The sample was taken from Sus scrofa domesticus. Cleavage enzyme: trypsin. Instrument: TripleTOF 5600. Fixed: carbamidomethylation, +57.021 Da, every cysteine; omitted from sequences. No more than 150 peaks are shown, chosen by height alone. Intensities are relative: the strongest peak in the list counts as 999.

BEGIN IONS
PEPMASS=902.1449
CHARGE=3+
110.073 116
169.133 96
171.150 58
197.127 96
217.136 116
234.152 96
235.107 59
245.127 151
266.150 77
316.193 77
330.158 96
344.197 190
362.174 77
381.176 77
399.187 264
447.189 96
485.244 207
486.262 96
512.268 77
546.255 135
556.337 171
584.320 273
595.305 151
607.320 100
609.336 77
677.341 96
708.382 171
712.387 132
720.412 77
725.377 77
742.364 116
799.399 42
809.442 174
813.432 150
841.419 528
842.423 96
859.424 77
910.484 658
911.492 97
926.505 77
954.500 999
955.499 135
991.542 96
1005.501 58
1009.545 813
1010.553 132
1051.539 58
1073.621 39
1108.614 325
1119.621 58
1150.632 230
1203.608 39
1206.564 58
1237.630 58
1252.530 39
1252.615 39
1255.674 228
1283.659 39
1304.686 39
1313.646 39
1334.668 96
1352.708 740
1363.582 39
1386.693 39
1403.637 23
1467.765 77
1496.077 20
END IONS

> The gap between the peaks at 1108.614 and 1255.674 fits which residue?
Measured gap 147.060 versus residue mass 147.068: a match to phenylalanine (F).

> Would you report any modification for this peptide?
Modifications to report: none.

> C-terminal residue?
Residue: lysine (K).

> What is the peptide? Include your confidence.
SFIHVQELPVSDPFVVTTLDFVSK
Estimated confidence: confident

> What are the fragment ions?
595.305 is y5, 708.382 is y6, 809.442 is y7, 910.484 is y8, 1009.545 is y9, 1108.614 is y10, 1255.674 is y11, 1467.765 is y13, 235.107 is b2, 485.244 is b4, 584.320 is b5, 712.387 is b6, 841.419 is b7, 954.500 is b8, 1051.539 is b9, 1150.632 is b10, 1237.630 is b11, 1352.708 is b12, 725.377 is b13^2, 991.542 is y9-H2O, 1334.668 is b12-H2O, 926.505 is a8, 169.133 is int PV-CO, 197.127 is int PV, 245.127 is int PF, 344.197 is int PFV, 399.187 is int PVSD, 110.073 is imm. H, 842.423 is b7+i, 911.492 is y8+i, 955.499 is b8+i, 1010.553 is y9+i

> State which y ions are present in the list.
y5, y6, y7, y8, y9, y10, y11 and y13.

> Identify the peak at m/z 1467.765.
At m/z 1467.765: y13, corresponding to the last 13 residues (DPFVVTTLDFVSK), charge 1+.

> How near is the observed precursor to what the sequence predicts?
The m/z should be 902.1459 in theory, so the error is -1.1 ppm.

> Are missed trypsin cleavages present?
Count: 0.